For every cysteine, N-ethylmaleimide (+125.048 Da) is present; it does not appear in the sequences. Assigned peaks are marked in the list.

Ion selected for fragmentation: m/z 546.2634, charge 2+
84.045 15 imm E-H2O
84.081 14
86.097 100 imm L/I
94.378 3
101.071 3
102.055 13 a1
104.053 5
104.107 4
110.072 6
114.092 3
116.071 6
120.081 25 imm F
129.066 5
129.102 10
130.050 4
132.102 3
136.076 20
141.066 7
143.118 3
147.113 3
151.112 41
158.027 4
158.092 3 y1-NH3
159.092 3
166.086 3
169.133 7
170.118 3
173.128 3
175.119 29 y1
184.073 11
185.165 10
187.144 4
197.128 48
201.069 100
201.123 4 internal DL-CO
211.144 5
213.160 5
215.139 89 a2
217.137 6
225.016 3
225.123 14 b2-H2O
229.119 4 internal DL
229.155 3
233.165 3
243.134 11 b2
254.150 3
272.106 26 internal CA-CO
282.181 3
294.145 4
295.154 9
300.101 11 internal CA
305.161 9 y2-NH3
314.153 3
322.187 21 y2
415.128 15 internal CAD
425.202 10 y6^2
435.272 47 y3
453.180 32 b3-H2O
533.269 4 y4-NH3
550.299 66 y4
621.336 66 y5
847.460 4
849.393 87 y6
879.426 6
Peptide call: ELCADLFR (99%)
Chemical formula: C48H74N12O15S | Explained intensity: 64% | Backbone bonds with an ion: 6 of 7 | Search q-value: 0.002 | Measured neutral mass: 1090.512 Da | Cleavage: one end was not made by the enzyme | Order taken from the database: E1-L2

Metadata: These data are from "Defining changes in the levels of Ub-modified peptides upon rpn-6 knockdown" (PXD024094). Sample species: Caenorhabditis elegans. Experimental condition: material: whole worms; genotype: wild type; time: day 5 of adulthood; extract: diGly (K-ε-GG) peptide enrichment; treatment: vector RNAi (control). Proteins were cut into peptides with trypsin. Acquisition: HCD on Q Exactive HF.